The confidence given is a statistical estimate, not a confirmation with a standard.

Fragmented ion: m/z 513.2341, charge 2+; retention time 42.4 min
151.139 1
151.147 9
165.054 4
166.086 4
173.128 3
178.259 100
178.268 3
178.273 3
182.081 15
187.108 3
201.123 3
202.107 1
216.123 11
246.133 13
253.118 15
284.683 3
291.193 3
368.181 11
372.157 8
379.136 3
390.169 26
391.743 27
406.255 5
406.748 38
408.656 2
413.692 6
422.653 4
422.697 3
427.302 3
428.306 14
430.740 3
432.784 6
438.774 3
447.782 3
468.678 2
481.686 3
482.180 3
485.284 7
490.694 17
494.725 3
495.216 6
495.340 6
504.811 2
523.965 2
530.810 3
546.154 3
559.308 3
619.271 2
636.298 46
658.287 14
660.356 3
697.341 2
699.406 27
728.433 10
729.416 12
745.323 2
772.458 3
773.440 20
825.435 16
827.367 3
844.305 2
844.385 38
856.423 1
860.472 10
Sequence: ELM[+15.9949]PGNSVY, 0.98
Mass error: +0.1 ppm
Explained intensity: 26%
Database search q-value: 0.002
Organism: Homo sapiens
Neutral mass: 1024.454 Da
Matched peaks:
151.139 1 ?
151.147 9 ?
165.054 4 ?
166.086 4 ?
173.128 3 ?
178.259 100 ?
178.268 3 ?
178.273 3 ?
182.081 15 y1
187.108 3 ?
201.123 3 ?
202.107 1 ?
216.123 11 ?
246.133 13 ?
253.118 15 ?
284.683 3 ?
291.193 3 ?
368.181 11 y3
372.157 8 b3-H2O
379.136 3 ?
390.169 26 b3
391.743 27 ?
406.255 5 ?
406.748 38 ?
408.656 2 ?
413.692 6 ?
422.653 4 ?
422.697 3 ?
427.302 3 ?
428.306 14 ?
430.740 3 ?
432.784 6 ?
438.774 3 ?
447.782 3 ?
468.678 2 ?
481.686 3 ?
482.180 3 ?
485.284 7 ?
490.694 17 ?
494.725 3 ?
495.216 6 ?
495.340 6 ?
504.811 2 ?
523.965 2 ?
530.810 3 ?
546.154 3 ?
559.308 3 ?
619.271 2 y6-NH3
636.298 46 y6
658.287 14 b6
660.356 3 ?
697.341 2 ?
699.406 27 ?
728.433 10 ?
729.416 12 ?
745.323 2 b7
772.458 3 ?
773.440 20 ?
825.435 16 ?
827.367 3 b8-NH3
844.305 2 ?
844.385 38 b8
856.423 1 ?
860.472 10 ?
Apparently also in the isolation window: TVKTETISF, 2+, precursor 513.28. Ions: y1 at 166.086, b2 at 201.123, y2 at 253.118, b5 at 559.308, b6 at 660.356, y6 at 697.341, b7 at 773.440, y7 at 825.435, b8 at 860.472

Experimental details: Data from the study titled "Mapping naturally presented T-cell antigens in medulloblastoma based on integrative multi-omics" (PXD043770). The biological material was derived from Homo sapiens. Immunopeptidomics atlas of medulloblastoma: HLA class I and class II peptides were immunoprecipitated from tumors of patients and sequenced by LC-MS/MS to find tumor-associated antigens, compared against a benign immunopeptidome database and integrated with transcriptomic and epigenetic data. Each tumor gives HLA class I and, for some, class II eluates, often with repeated injections. Conditions of this sample: material: brain tumor tissue; clinical group: medulloblastoma; extract: HLA class I immunoprecipitation (W6/32). Take into account that no protease digestion was applied to these peptides. Recorded with CID fragmentation (instrument: Orbitrap Fusion Lumos).